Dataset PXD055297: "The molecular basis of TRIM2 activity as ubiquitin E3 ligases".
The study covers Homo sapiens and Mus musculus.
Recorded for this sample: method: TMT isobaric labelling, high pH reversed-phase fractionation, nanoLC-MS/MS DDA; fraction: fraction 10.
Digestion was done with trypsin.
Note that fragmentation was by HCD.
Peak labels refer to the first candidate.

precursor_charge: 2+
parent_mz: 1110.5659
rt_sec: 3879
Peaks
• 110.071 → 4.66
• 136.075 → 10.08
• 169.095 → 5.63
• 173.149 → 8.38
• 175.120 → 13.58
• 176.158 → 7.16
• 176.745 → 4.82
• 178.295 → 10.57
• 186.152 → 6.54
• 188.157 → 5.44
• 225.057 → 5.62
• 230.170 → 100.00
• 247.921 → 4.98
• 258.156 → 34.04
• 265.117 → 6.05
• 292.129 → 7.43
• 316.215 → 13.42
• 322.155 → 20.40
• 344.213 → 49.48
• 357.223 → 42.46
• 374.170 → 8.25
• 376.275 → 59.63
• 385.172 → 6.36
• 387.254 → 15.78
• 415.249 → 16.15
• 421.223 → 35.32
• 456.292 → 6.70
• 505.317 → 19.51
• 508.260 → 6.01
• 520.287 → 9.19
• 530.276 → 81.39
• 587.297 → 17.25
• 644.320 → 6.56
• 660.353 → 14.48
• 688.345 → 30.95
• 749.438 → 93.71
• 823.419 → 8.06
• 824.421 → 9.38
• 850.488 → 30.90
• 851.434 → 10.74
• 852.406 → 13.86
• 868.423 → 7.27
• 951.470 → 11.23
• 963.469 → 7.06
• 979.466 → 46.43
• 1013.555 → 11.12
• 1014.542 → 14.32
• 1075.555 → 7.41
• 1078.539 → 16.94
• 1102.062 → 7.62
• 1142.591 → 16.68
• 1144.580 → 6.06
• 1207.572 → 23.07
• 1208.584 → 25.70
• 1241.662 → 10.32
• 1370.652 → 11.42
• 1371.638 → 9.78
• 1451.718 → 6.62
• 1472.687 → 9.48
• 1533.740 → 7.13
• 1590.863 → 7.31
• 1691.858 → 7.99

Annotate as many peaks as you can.
376.275: y1 +K(tmt)
505.317: y2 +E
749.438: y4 +PF
850.488: y5 +T
1013.555: y6 +Y
1142.591: y7 +E
1241.662: y8 +V
344.213: b1 +(tmt)-N
415.249: b2 +A
530.276: b3 +D
587.297: b4 +G
688.345: b5 +T
979.466: b7 +YQ
1078.539: b8 +V
1207.572: b9 +E
1370.652: b10 +Y
316.215: a1
387.254: a2
660.353: a5
951.470: a7
265.117: internal TY
292.129: internal YQ
374.170: internal PFE
136.075: imm(Y)
230.170: tag ion
1208.584: b9 13C

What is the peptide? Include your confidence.
(tmt)-NADGTYQVEYTPFEK(tmt)
Probability correct: 0.99

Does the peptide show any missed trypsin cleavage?
No site was missed.

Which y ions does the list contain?
y1, y2, y4, y5, y6, y7 and y8.

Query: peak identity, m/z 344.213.
Peak at m/z 344.213, assigned b1: the first residue (N), charge 1+.

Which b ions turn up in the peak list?
b1, b2, b3, b4, b5, b7, b8, b9 and b10.